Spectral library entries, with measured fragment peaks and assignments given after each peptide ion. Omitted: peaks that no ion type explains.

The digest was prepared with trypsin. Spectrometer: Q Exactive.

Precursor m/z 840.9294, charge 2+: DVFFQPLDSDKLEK
129.102[6] y1-18
130.086[2] y1-17
147.113[4] y1
183.149[2] internal PL-28
187.108[15] a2
211.144[1] internal PL
215.103[25] b2
258.145[2] y2-18
267.149[13] internal FF-28
276.135[5] internal FQ
276.156[2] y2
295.144[8] internal FF
326.172[2] internal PLD
362.171[28] b3
389.240[2] y3
413.204[2] internal PLDS
444.246[1] internal SDKL
481.247[2] a4
509.241[3] b4
517.335[10] y4
528.230[8] internal PLDSD
632.363[2] y5
656.326[16] internal PLDSDK
719.394[12] y6
834.420[8] y7
947.505[4] y8
1026.545[8] y9-18
1044.558[100] y9
1154.613[3] y10-18
1155.593[25] y10-17
1172.616[2] y10
1319.683[10] y11
Match probability: 99%

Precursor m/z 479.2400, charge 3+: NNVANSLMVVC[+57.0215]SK
72.082[3] imm(V)
84.081[2] imm(K-17)
86.097[100] imm(L/I)
104.053[2] imm(M)
129.102[4] y1-18
130.087[2] y1-17
147.113[6] y1
229.094[1] b2
285.156[5] internal NVA
394.177[3] y3
493.246[3] y4
592.314[1] y5
600.273[1] b6
723.353[1] y6
Match probability: 99%